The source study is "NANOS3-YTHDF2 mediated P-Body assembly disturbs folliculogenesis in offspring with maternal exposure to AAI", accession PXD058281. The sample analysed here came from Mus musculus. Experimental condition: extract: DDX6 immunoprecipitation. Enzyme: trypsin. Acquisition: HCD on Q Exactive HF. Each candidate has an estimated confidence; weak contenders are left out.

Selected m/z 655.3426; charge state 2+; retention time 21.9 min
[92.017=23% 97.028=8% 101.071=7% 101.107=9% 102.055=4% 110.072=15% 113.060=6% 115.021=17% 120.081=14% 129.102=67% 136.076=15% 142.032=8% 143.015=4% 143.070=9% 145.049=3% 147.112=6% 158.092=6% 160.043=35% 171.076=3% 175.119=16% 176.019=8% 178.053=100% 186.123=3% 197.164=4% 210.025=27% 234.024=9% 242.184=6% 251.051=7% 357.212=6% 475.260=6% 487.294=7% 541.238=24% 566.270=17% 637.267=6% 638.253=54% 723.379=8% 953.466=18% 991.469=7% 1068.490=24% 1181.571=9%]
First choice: KLN[Deamidated]TETFGVSGR [99%]
Molecular formula: C56H92N16O20; Theoretical neutral mass: 1308.6674 Da; Precursor mass error: +2.5 ppm; Bond coverage: 6 of 11; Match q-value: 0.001; Protein match: Protein LSM14 homolog B (Lsm14b, Q8CGC4); Protein positions: 340-351; Protein's organism: Mus musculus; Precursor neutral mass: 1308.671 Da; Order not fixed by the main ion series: T4-E5, T6-F7, G8-G11
What each peak is:
175.119: y1
475.260: y5
723.379: y7
953.466: y9
1068.490: y10
1181.571: y11
242.184: b2
357.212: b3
158.092: y1-17
101.107: a1
102.055: immonium E
120.081: immonium F